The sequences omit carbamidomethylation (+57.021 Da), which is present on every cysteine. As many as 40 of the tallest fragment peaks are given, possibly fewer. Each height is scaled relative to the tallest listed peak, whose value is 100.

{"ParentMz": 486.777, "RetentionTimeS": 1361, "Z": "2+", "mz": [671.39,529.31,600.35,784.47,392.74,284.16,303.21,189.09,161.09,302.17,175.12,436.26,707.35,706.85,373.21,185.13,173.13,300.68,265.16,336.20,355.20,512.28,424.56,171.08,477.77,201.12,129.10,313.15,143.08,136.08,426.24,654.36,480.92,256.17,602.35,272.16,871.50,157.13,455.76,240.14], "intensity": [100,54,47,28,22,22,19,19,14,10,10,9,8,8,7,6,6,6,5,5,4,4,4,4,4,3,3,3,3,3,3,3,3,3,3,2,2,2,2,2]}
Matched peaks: y(1) = 175.12, y(2) = 303.21, y(4) = 529.31, y(4)++ = 265.16, y(5) = 600.35, y(5)++ = 300.68, y(6) = 671.39, y(6)++ = 336.20, y(7) = 784.47, y(7)++ = 392.74, y(8) = 871.50, y(8)++ = 436.26, b(2) = 189.09, b(3) = 302.17, b(4) = 373.21, y(4)-NH3 = 512.28, y(6)-NH3 = 654.36, b(2)-H2O = 171.08, b(3)-H2O = 284.16, b(4)-H2O = 355.20, b(5)-H2O = 426.24, a(2) = 161.09, p-H2O++ = 477.77, internal AA = 143.08, internal IA-CO = 157.13, internal SI-CO = 173.13, internal IA = 185.13, internal SI = 201.12, internal AAP = 240.14, internal IAA = 256.17, internal SIA = 272.16
Putative IDs:
- TSIAAPEKR (99%)
Calculated mass: 971.5400 Da | Intensity explained: 92% | Cleavages seen: 7 of 8 | Precursor neutral mass: 971.539 Da

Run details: Sampled organism(s): Homo sapiens. The peptides result from digestion with trypsin. Fragmentation was carried out by HCD.